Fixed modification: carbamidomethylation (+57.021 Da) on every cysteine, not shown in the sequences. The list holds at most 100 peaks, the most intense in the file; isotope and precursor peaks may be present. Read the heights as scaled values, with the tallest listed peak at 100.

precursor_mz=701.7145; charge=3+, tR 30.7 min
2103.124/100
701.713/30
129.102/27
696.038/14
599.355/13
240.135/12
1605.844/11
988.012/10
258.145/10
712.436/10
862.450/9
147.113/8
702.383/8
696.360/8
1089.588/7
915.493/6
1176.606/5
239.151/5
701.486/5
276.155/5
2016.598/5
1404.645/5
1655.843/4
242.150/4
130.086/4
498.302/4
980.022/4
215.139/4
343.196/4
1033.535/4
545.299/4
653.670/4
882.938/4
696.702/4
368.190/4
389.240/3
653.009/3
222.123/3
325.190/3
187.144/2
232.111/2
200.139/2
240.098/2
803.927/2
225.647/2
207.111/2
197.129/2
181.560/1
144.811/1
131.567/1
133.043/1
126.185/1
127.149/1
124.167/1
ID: KQQITIQSSGGLSKEEIEK
Assignment confidence: firm, 99%
Alternatives: none
Modifications: none | Calculated mass: 2102.1219 Da | Error: -0.1 ppm | Explained intensity: 82% | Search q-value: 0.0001 | From protein: Heat shock protein 70 (PF3D7_1134000, Q8II24) | Location: 530-548 | Taxon: Plasmodium falciparum | Order not shown by the fragments: Q2-I4, Q7-S8, G10-L12, S13-E16
Assignments: 129.102 is y1-H2O, 130.086 is y1-NH3, 147.113 is y1, 187.144 is internal-IT-CO, 197.129 is internal-IT-H2O, 215.139 is internal-IT, 239.151 is b2-H2O, 240.135 is b2-NH3, 242.150 is internal-QI, 258.145 is y2-H2O, 276.155 is y2, 325.190 is internal-QIT-H2O, 343.196 is internal-QIT, 368.190 is b3-NH3, 389.240 is y3, 498.302 is b4, 545.299 is y10²⁺, 599.355 is b5, 696.038 is p-NH3³⁺, 696.360 is y13²⁺, 701.713 is p³⁺, 712.436 is b6, 862.450 is y7, 915.493 is y17-NH3²⁺, 988.012 is y18²⁺, 1089.588 is y10, 1176.606 is y11, 1605.844 is y15, 2103.124 is p

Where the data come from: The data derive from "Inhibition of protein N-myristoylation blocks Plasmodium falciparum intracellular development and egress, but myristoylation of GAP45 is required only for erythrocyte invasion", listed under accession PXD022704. Material from Plasmodium falciparum 3D7 was analysed. Sample details: strain: 3D7; material: schizont-stage parasites (saponin-lysed infected erythrocytes); treatment: vehicle (DMSO); time: 11 hours labelling, 34 to 45 hours post-invasion; medium: RPMI 1640 with Albumax II; extract: YnMyr-labelled proteins, neutravidin enriched. The protein sample was treated with trypsin for digestion. Analysis was carried out on Q Exactive.